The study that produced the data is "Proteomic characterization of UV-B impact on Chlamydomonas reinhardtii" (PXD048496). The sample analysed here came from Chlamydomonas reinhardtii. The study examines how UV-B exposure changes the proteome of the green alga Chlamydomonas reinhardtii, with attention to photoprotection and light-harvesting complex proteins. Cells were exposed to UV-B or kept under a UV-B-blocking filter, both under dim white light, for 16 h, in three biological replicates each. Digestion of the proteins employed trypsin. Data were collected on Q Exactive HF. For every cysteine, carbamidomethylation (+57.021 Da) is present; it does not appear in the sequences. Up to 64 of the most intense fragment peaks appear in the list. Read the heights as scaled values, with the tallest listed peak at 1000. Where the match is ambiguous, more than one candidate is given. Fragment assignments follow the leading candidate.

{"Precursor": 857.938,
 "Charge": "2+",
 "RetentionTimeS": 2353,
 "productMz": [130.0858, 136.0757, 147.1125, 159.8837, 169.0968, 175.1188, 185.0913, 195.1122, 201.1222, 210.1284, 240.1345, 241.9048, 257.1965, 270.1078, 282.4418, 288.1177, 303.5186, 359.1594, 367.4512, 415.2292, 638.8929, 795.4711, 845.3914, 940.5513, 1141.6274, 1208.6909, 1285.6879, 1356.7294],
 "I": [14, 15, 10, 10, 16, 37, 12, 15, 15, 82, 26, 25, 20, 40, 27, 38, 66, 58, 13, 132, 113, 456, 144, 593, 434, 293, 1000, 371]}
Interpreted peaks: 169.0968 int. PA; 175.1188 y1; 185.0913 int. SP; 201.1222 int. LS; 240.1345 int. PAA; 270.1078 b3-H2O; 288.1177 b3; 359.1594 b4; 940.5513 y10; 1141.6274 y13; 1285.6879 y15; 1356.7294 y16
Best hit: DTAAAGSGGSPAAAAALLSR
Est. probability: 0.90
Modified residues: none
Elemental formula: C70H119N23O27
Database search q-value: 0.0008
Protein match: Nucleoporin Nup133/Nup155-like N-terminal domain-containing protein (CHLRE_12g521750v5, A0A2K3D472)
Residues: 683-702
Organism: Chlamydomonas reinhardtii
Neutral mass: 1713.861 Da
Order not shown by the fragments: D1-A3, G6-S7, G8-S10, P11-S19